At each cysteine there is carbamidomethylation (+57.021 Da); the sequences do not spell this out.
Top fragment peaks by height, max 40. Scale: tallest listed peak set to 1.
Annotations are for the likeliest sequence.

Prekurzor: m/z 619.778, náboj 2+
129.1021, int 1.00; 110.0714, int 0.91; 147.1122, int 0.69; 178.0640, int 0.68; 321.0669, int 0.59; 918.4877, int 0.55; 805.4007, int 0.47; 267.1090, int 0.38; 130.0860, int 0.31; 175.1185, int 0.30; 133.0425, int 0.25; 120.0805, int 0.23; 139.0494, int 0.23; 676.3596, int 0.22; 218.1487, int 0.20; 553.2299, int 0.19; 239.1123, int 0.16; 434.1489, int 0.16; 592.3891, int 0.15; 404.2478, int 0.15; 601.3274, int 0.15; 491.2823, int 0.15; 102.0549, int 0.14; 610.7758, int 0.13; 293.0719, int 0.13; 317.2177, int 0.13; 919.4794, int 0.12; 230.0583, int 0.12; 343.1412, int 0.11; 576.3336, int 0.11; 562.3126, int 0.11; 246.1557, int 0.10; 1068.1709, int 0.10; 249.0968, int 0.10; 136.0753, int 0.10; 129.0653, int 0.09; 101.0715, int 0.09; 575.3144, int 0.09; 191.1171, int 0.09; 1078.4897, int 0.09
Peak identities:
m/z 147.1122: y1
m/z 218.1487: y2
m/z 317.2177: y3
m/z 404.2478: y4
m/z 491.2823: y5
m/z 562.3126: y6
m/z 676.3596: y7
m/z 805.4007: y8
m/z 918.4877: y9
m/z 321.0669: b2
m/z 434.1489: b3
m/z 129.1021: y1-H2O
m/z 130.0860: y1-NH3
m/z 133.0425: a1
m/z 293.0719: a2
m/z 610.7758: prec-H2O++
m/z 102.0549: Imm-E
Possible identities:
- CCLENASSVAK, probability 0.99
PTMs: only the fixed ones
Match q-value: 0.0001
From protein: RuBisCO large subunit-binding protein subunit beta, chloroplastic (AXG93_3040s1370, A0A176VZV5)
Protein positions: 572-582
Taxon: Marchantia polymorpha
Neutral mass: 1237.541 Da

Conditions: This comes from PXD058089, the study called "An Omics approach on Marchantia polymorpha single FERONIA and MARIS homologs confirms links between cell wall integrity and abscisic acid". Sample: Marchantia polymorpha. Conditions of this sample: run type: fraction series; material: thallus with rhizoids; pooled conditions: Tak-1, Tak-2, Mpfer-1, Mpmri-1; extract: strong cation exchange fractionation; fraction: SCX fraction 7. The digest was prepared with trypsin. Measured on Q Exactive Plus (HCD).